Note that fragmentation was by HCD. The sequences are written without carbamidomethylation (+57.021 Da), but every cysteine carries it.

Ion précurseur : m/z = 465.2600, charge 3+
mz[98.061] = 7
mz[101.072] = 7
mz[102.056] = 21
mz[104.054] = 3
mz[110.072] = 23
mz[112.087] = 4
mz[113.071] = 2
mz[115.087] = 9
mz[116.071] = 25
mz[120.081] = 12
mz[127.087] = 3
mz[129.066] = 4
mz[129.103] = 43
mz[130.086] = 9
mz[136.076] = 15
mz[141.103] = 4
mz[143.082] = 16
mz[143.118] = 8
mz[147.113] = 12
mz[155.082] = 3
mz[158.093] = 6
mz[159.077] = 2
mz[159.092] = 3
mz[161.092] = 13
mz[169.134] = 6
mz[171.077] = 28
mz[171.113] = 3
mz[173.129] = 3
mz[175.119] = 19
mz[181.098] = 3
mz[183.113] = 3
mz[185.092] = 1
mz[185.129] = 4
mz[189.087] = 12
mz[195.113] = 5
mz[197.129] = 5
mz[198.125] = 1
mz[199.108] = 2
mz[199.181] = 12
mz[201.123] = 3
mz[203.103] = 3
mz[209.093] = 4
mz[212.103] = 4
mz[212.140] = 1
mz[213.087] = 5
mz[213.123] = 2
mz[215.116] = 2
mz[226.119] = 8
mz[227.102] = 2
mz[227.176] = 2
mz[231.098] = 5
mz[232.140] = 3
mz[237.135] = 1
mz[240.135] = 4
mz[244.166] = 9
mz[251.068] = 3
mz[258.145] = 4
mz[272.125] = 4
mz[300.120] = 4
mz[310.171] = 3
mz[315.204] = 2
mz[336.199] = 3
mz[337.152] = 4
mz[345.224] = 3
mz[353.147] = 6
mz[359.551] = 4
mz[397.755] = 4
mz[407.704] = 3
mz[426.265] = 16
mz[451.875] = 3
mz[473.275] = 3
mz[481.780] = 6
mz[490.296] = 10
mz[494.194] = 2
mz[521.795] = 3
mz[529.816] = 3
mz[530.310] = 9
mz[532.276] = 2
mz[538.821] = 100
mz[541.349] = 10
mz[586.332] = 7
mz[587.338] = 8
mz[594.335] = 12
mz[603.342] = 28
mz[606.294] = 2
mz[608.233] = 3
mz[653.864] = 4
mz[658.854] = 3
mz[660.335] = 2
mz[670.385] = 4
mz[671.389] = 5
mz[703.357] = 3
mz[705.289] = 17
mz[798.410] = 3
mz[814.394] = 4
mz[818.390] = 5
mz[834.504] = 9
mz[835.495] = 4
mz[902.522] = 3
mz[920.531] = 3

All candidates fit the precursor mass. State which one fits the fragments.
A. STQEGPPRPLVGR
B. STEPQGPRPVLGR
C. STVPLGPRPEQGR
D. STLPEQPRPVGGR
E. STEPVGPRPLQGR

B fits best.

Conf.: confident
Fragment ions:
175.119,y1
232.140,y2
345.224,y3
541.349,y5
397.755,y7^2
426.265,y8^2
490.296,y9^2
538.821,y10^2
359.551,y10^3
603.342,y11^2
653.864,y12^2
189.087,b2
158.093,y1-NH3
215.116,y2-NH3
834.504,y8-NH3
481.780,y9-NH3^2
530.310,y10-NH3^2
594.335,y11-H2O^2
171.077,b2-H2O
300.120,b3-H2O
161.092,a2
101.072,Imm-Q
102.056,Imm-E
112.087,Imm-R-NH3